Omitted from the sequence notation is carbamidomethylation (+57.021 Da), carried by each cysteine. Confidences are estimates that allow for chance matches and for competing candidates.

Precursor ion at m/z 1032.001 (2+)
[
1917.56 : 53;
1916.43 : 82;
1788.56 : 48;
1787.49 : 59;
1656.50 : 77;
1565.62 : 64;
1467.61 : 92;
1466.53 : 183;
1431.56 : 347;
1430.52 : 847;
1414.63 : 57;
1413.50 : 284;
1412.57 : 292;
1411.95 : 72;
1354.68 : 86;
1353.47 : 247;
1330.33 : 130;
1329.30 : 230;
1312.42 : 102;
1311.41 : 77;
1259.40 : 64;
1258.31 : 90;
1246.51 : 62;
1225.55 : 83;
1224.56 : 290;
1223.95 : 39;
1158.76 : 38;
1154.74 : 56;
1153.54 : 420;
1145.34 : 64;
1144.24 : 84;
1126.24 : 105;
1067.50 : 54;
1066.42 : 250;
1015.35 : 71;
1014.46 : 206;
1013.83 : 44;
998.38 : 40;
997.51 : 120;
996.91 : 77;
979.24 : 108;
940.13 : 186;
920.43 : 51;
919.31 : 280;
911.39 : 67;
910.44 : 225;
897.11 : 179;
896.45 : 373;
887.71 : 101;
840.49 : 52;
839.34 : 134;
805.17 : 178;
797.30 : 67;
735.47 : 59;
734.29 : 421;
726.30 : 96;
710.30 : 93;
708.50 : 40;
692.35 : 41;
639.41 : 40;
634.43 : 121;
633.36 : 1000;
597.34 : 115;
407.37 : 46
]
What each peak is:
407.37  y3
597.34  b6
633.36  y5
634.43  y5 M+1
692.35  b7-H2O
710.30  b7
734.29  y6
735.47  y6 M+1
805.17  y7
839.34  b8
840.49  b8 M+1
896.45  y16^2
910.44  b9
911.39  b9 M+1
919.31  y8
920.43  y8 M+1
940.13  y17^2
979.24  b10-H2O
997.51  b10
998.38  b10 M+1
1066.42  y9
1067.50  y9 M+1
1153.54  y10
1154.74  y10 M+1
1224.56  y11
1225.55  y11 M+1
1311.41  b13-H2O
1353.47  y12
1412.57  b14-H2O
1413.50  b14-H2O M+1
1430.52  b14
1431.56  b14 M+1
1466.53  y13
1467.61  y13 M+1
1565.62  y14
1656.50  b16
Best candidate: AISPEVLEASFNATPEMEK
P(correct): 0.99
Elemental formula: C90H143N21O32S
Intensity explained: 76%
Backbone bonds with an ion: 13 of 18
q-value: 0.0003
Observed mass: 2061.987 Da

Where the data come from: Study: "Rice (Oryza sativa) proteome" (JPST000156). The origin of the sample is Oryza sativa. Shotgun proteogenomics of undifferentiated cultured rice cells to build a proteome database that maps peptides to the rice genome and finds novel gene features. Tryptic digests were analysed unfractionated or after strong cation exchange or isoelectric focusing fractionation. Sample conditions: material: undifferentiated cultured cells; extract: tryptic digest; fraction: IEF fraction 1. Proteins were subjected to digestion with trypsin. Instrument used: LTQ Orbitrap. Fragments were measured at unit resolution, so match them within 0.5 m/z.